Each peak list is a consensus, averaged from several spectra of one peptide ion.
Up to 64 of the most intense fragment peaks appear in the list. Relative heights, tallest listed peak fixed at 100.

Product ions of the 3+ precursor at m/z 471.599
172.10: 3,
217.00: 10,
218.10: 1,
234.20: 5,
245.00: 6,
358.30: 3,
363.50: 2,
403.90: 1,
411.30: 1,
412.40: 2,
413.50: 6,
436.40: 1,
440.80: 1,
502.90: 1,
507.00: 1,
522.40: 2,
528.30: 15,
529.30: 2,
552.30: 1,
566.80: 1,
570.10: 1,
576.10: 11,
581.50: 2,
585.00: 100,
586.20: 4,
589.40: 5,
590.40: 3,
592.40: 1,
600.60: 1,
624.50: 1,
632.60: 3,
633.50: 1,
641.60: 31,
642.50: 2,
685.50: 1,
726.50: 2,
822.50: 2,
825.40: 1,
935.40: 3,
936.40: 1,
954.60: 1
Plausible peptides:
1. MLLTEVHLLESK (almost certain, 99%)
Modified residues: none | Chemical formula: C63H109N15O19S | Monoisotopic mass: 1411.7745 Da | Explained intensity: 79% | Backbone bonds with an ion: 8 of 11 | From protein: Probable 26S proteasome regulatory subunit rpn6 (rpn6, Q9P7S2) | Residues the ladder does not order: L8-E10, S11-K12
Annotation: y10^2 (585.00) | y11^2 (641.60) | y9^2 (528.30) | y10-18^2 (576.10) | a2 or y2-17 (217.00) | y7^2 (413.50) | y5 (589.40) | y2 (234.20) | y11-18^2 (632.60) | b3 (358.30) | y6 (726.50) | y8 (954.60)

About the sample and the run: Sample: Schizosaccharomyces pombe. Fragmentation was done with CID. Fragment tolerance: 0.5 m/z.